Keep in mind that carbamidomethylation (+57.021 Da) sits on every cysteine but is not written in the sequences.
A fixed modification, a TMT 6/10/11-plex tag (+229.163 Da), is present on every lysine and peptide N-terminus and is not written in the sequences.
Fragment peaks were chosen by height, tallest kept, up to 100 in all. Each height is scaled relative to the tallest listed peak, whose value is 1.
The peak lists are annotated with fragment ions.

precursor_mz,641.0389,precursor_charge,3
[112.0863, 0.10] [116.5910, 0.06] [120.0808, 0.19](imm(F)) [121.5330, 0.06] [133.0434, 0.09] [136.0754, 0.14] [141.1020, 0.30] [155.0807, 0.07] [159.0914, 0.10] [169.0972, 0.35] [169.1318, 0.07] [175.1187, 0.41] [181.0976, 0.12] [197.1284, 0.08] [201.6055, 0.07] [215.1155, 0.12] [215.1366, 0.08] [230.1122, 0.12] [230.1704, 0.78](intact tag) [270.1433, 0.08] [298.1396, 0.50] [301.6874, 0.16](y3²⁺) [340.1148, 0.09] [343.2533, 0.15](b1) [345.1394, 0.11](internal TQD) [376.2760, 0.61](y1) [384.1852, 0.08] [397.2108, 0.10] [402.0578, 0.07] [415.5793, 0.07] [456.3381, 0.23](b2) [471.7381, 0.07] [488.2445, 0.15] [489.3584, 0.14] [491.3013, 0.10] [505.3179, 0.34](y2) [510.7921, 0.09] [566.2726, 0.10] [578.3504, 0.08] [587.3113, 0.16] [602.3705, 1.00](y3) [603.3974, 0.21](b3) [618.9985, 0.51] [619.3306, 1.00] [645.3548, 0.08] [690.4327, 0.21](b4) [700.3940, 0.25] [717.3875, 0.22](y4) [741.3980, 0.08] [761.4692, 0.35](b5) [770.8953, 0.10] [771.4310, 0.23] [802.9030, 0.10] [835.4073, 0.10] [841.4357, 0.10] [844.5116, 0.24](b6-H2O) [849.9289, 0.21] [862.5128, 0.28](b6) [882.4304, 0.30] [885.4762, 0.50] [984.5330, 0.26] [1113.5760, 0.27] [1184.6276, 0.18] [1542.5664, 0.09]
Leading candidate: LLFSATLTQDPEK
Estimated confidence: confident
Runners-up: none
Chemical formula: C82[13C]8H147N17[15N]2O26 | Calculated mass: 1920.0974 Da | Precursor error: -1.3 ppm | Intensity explained: 37% | Cleavages seen: 10 of 12 | Organism: Gallus gallus | Order not fixed by the main ion series: L7-Q9

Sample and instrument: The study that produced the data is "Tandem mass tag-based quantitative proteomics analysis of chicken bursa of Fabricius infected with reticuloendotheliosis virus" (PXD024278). The sample was sourced from Gallus gallus. The enzyme used for digestion was trypsin. Instrument: Q Exactive Plus (fragmentation by HCD).